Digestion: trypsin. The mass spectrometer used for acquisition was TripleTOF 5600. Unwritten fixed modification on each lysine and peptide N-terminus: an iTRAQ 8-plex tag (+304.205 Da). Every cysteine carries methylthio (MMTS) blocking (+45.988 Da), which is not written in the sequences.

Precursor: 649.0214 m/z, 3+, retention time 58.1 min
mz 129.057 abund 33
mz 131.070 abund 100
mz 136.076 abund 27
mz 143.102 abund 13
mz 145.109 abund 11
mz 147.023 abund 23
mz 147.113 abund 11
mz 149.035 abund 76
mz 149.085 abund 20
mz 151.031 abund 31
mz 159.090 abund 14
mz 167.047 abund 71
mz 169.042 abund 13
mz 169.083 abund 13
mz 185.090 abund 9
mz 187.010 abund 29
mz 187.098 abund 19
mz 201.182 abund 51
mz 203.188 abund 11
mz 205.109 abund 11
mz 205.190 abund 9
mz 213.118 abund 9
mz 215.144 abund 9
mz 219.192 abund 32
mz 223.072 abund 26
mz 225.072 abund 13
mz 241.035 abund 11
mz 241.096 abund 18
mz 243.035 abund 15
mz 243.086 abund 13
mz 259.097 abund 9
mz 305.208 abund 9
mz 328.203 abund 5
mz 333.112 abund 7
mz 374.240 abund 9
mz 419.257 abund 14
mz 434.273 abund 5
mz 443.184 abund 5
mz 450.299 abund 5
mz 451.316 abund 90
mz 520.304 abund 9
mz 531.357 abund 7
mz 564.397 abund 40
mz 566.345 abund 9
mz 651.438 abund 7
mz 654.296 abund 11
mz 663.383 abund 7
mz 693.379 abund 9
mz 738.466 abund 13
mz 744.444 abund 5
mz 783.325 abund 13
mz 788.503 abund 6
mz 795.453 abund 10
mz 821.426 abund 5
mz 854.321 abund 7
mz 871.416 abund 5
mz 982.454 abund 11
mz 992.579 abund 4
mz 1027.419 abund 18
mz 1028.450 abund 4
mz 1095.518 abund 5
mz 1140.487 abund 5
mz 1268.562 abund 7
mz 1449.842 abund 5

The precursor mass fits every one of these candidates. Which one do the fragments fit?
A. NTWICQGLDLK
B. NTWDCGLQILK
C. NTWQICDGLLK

The answer is B, NTWDCGLQILK. The matched b and y ions number 4 for A, 7 for B and 5 for C.

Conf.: near certain
Ion assignments: 159.090 [imm. W], 419.257 [b1], 451.316 [y1], 520.304 [b2], 564.397 [y2], 788.503 [y4-NH3], 821.426 [b4], 1027.419 [b6], 1268.562 [b8]